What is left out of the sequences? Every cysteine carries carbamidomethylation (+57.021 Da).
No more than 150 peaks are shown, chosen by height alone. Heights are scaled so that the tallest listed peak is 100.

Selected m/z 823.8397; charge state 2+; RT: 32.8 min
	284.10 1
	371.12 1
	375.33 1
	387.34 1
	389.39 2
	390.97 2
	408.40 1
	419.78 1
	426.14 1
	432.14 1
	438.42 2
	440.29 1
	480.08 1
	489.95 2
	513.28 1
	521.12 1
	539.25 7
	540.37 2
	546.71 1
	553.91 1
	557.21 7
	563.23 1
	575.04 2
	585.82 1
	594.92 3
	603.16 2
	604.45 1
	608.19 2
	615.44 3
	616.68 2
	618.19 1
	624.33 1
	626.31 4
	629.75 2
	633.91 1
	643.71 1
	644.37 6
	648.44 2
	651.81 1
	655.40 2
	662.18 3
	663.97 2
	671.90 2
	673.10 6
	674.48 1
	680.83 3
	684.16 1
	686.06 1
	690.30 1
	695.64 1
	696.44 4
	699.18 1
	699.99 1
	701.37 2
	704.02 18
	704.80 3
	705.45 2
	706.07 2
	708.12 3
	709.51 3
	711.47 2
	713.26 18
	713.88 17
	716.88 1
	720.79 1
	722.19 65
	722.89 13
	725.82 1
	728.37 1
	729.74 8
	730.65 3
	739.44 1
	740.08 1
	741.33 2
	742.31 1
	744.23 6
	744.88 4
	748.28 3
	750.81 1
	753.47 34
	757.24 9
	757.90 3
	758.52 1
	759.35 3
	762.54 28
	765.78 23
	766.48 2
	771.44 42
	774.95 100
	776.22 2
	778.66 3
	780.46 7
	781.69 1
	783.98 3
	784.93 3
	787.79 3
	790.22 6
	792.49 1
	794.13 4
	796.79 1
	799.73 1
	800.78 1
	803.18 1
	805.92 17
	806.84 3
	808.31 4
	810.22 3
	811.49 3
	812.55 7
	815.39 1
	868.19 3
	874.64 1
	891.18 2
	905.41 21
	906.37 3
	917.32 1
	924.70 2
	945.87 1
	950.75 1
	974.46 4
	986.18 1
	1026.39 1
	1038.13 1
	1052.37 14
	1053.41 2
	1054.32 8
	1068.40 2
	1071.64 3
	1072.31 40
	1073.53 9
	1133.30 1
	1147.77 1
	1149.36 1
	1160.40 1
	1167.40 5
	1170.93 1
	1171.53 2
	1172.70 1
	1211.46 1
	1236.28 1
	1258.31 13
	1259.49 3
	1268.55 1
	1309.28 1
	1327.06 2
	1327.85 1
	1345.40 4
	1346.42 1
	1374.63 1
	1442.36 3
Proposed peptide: TSLSSVS(+79.97)PGRDCDVS
Confidence: near certain
Molecular formula: C61H104N19O30PS; Theoretical neutral mass: 1645.6655 Da; Cleavages seen: 10 of 14; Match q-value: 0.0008; Precursor neutral mass: 1645.665 Da; Order not shown by the fragments: T1-S2, S5-V6, G9-R10, C12-D13
Assigned peaks: b(6)-18 = 557.21 | b(7)-98 = 644.37 | b(14)-98^2 or b(13)^2 = 722.19 | y(13)^2 = 729.74 | b(14)^2 = 771.44 | precursor-98^2 = 774.95 | y(7)-18 = 790.22 | y(7) = 808.31 | y(8) = 905.41 | y(8) 13C = 906.37 | y(9)-98 = 974.46 | b(10) = 1052.37 | b(10) 13C = 1053.41 | y(9)-18 = 1054.32 | y(9) = 1072.31 | b(11) = 1167.40 | y(11) = 1258.31 | y(11) 13C = 1259.49 | y(12) = 1345.40 | y(12) 13C = 1346.42 | b(13) = 1442.36

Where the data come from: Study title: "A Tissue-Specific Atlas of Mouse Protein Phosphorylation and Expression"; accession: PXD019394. Sampled organism(s): Mus musculus. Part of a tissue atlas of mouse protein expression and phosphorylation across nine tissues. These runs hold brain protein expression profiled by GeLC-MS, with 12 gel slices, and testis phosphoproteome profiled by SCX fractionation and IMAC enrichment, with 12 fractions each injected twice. The digestion used trypsin. The spectra come from LTQ Orbitrap, and fragmentation was by CID. MS2 resolution: low (0.5 m/z tolerance).